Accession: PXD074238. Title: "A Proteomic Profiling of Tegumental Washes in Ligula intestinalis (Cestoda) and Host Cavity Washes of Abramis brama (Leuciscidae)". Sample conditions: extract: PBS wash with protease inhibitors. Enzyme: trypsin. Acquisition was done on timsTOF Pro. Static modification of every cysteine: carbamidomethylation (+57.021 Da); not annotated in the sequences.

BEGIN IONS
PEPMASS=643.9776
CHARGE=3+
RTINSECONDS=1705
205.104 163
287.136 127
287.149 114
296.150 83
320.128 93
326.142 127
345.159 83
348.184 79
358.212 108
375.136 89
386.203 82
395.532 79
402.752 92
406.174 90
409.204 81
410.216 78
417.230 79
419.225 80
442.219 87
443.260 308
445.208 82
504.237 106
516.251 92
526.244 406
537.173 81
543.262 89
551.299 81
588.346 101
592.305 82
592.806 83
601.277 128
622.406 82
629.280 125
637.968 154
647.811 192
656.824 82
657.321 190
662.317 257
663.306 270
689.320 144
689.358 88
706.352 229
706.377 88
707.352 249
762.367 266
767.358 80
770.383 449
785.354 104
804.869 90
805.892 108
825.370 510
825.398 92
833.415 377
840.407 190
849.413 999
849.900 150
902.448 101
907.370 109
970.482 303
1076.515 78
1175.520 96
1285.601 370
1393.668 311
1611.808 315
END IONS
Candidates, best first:
#1 TMSAQVEGGVHGLHSYEK 99%
PTMs: none
Chemical formula: C82H128N24O28S
Monoisotopic mass: 1928.9051 Da
Cleavages seen: 10 of 17
Fragment assignments: 205.10 -> a2+ | 287.14 -> SAQ internal | 320.13 -> b3+ | 386.20 -> SAQV internal | 526.24 -> y4+ | 592.31 -> y11++ | 592.81 -> y11++ iso1 | 601.28 -> b6-NH3+ | 637.97 -> precursor-H2O+++ | 647.81 -> y12-H2O++ | 656.82 -> y12++ | 663.31 -> y5+ | 706.35 -> y13++ | 770.38 -> y14++ | 805.89 -> y15++ | 833.42 -> y7+ | 840.41 -> y16-H2O++ | 849.41 -> y16++ | 970.48 -> y8+ | 1393.67 -> y13-H2O+